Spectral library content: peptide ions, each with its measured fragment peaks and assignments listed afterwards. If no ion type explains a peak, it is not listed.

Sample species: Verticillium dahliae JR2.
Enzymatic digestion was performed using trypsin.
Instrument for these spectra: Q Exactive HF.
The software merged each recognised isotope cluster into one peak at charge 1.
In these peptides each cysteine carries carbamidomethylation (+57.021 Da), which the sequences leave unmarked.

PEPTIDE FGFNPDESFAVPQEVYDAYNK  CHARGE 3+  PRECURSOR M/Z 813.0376
1226.5665 = 999 = y10
226.1182 = 554 = internal-PQ
1001.4569 = 442 = y8
1112.4659 = 343 = b10
773.3442 = 287 = y6
872.4134 = 283 = y7
454.2292 = 228 = internal-VPQE
261.1554 = 221 = y2
350.1347 = 150 = internal-YDA
342.1299 = 133 = internal-PDE
205.0968 = 131 = b2
495.2582 = 121 = y4
610.2857 = 107 = y5
424.2174 = 91 = y3
1209.5417 = 80 = y10-NH3
378.1661 = 63 = internal-VYD
ID confidence: 99%

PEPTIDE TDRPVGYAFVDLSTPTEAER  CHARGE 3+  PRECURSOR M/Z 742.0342
702.3421 = 999 = y6
1221.5894 = 768 = b11
890.4229 = 754 = y8
860.4272 = 746 = b8
1007.4947 = 642 = b9
1118.5323 = 443 = y10
803.3912 = 354 = y7
1003.5077 = 247 = y9
789.3895 = 211 = b7
979.5009 = 185 = a9
832.4358 = 143 = a8
175.1192 = 130 = y1
504.2450 = 120 = y4
362.1718 = 118 = internal-FVD
1106.5612 = 117 = b10
375.1982 = 107 = y3
1078.5632 = 101 = a10
605.2933 = 94 = y5
201.1238 = 86 = internal-LS
219.1494 = 67 = internal-FV-CO
1217.6069 = 65 = y11
247.1441 = 61 = internal-FV
373.1831 = 59 = b3
685.3187 = 58 = y6-NH3
215.1024 = 51 = internal-VD
569.3029 = 49 = b5
626.3261 = 43 = b6
351.6750 = 43 = y6^2
169.1335 = 42 = internal-PV-CO
433.2076 = 41 = internal-AFVD
219.1132 = 41 = internal-AF
761.3962 = 40 = a7
229.1186 = 38 = internal-DL
872.4067 = 35 = y8-H2O
430.7157 = 35 = b8^2
684.3348 = 34 = y6-H2O
304.1604 = 21 = y2
191.1176 = 20 = internal-AF-CO
221.0927 = 18 = internal-GY
1100.5298 = 17 = y10-H2O
328.1501 = 16 = internal-PTE
298.1393 = 15 = internal-DLS-H2O
292.1292 = 15 = internal-GYA
193.0974 = 14 = internal-GY-CO
197.1282 = 13 = internal-PV
528.2262 = 13 = internal-PTEAE
316.1508 = 12 = internal-DLS
399.1904 = 11 = internal-PTEA
487.2122 = 11 = y4-NH3
199.1082 = 11 = internal-TP
ID confidence: 99%

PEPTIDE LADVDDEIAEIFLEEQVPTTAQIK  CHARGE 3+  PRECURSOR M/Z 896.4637
758.4429 = 999 = y7
857.5114 = 159 = y8
1071.4949 = 137 = b10
300.1555 = 116 = b3
1184.5571 = 115 = b11
499.2489 = 100 = internal-PTTAQ
1114.5999 = 89 = y10
243.1341 = 89 = internal-EI
612.3319 = 85 = internal-PTTAQI
459.2929 = 77 = y4
233.1651 = 76 = internal-IF-CO
758.3198 = 74 = b7
1331.6360 = 72 = b12
258.1082 = 44 = internal-EQ
261.1602 = 42 = internal-IF
560.3409 = 40 = y5
1243.6492 = 35 = y11
370.2422 = 33 = y3-H2O
968.5424 = 30 = y9-NH3
942.4393 = 30 = b9
871.3981 = 30 = b8
388.2567 = 29 = y3
390.2021 = 29 = internal-EIF
379.7203 = 26 = y7^2
240.0970 = 25 = internal-EQ-H2O
371.2330 = 25 = y3-NH3
985.5559 = 24 = y9
740.4351 = 23 = y7-H2O
740.2997 = 22 = b7-H2O
1356.7407 = 22 = y12
215.1385 = 20 = internal-EI-CO
282.1444 = 20 = b3-H2O
185.1288 = 19 = b2
215.1031 = 18 = internal-DV
ID confidence: 99%